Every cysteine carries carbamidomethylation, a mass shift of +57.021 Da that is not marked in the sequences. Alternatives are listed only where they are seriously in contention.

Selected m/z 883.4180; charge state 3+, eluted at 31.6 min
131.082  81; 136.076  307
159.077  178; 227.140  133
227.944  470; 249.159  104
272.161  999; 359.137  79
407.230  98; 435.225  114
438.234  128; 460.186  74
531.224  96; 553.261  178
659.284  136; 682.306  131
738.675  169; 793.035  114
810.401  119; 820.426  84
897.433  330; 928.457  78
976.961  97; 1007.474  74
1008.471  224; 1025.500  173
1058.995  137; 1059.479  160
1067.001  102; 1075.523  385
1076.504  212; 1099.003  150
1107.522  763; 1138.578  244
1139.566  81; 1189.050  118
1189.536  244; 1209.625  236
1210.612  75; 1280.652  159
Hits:
  SAIYPTCTAQM[+15.9949]QAALQSKEDYQK (0.99)
Modified residues: oxidation on M11
Molecular formula: C112H178N30O40S2
Theoretical neutral mass: 2647.2258 Da
Intensity explained: 75%
Bond coverage: 15 of 22
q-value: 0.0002
Observed mass: 2647.232 Da
Explained peaks: 131.082 [a2], 136.076 [immonium Y], 159.077 [b2], 272.161 [b3], 359.137 [internal PTC], 407.230 [a4], 435.225 [b4], 438.234 [y3], 460.186 [internal PTCT], 531.224 [internal PTCTA], 553.261 [y4], 659.284 [internal PTCTAQ], 682.306 [y5], 793.035 [y20+++], 810.401 [y6], 897.433 [y7], 928.457 [y16++], 1007.474 [y8-H2O], 1008.471 [y17++], 1025.500 [y8], 1058.995 [y18++], 1075.523 [y19-CH4SO++], 1099.003 [y19-NH3++], 1107.522 [y19++], 1138.578 [y9], 1189.050 [y20++], 1209.625 [y10], 1280.652 [y11]

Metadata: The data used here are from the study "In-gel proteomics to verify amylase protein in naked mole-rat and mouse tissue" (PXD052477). The study covers Mus musculus and Heterocephalus glaber. Recorded for this sample: extract: in-gel tryptic digest. Enzyme used for proteolysis: trypsin. MS2 spectra: HCD, acquired on Orbitrap Exploris 480.